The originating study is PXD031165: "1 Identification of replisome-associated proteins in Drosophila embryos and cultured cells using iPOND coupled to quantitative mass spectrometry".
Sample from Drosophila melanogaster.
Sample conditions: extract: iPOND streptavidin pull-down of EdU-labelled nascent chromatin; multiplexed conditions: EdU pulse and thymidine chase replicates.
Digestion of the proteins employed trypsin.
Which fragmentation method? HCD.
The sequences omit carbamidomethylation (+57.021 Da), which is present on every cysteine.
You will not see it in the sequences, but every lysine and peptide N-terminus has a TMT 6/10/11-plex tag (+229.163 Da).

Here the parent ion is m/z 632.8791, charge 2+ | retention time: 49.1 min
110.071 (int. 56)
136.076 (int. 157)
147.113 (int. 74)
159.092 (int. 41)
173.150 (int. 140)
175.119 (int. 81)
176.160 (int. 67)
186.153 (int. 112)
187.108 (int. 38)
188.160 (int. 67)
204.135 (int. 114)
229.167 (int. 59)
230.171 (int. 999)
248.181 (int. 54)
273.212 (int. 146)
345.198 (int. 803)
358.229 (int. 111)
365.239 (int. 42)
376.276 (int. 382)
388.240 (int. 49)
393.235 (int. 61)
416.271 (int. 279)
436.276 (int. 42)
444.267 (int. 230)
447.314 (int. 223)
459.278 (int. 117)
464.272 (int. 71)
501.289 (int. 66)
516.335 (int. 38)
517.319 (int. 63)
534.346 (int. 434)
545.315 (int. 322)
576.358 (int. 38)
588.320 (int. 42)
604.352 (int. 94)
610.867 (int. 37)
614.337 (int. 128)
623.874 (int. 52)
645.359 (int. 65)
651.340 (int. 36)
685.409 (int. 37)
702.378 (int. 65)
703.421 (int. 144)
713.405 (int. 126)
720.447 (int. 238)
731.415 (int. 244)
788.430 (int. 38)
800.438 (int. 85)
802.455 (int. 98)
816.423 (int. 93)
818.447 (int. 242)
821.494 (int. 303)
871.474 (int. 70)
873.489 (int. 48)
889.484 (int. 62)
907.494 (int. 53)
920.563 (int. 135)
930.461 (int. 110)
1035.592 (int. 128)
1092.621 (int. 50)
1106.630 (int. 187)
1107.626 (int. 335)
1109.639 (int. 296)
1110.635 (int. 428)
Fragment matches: 376.28 -> y1, 447.31 -> y2, 534.35 -> y3, 720.45 -> y5, 821.49 -> y6, 920.56 -> y7, 345.20 -> b1, 444.27 -> b2, 545.32 -> b3, 731.42 -> b5, 818.45 -> b6, 889.48 -> b7, 516.34 -> y3-H2O, 703.42 -> y5-NH3, 614.34 -> b4-H2O, 713.41 -> b5-H2O, 800.44 -> b6-H2O, 871.47 -> b7-H2O, 416.27 -> a2, 517.32 -> a3, 623.87 -> parent-H2O++, 187.11 -> internal SV, 230.17 -> whole tag
Suggested sequence: DVTSVSAK (99%)
Modifications: only the fixed ones
Chemical formula: C49[13C]8H99N11[15N]2O18
Error: -0.3 ppm
Matched intensity: 58%
Bonds covered: 6 of 7
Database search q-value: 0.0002
Protein: Glucosidase II subunit alpha (GCS2alpha, Q7KMM4)
Position in protein: 386-393
Organism: Drosophila melanogaster
Measured neutral mass: 1263.744 Da
Order not fixed by the main ion series: S4-V5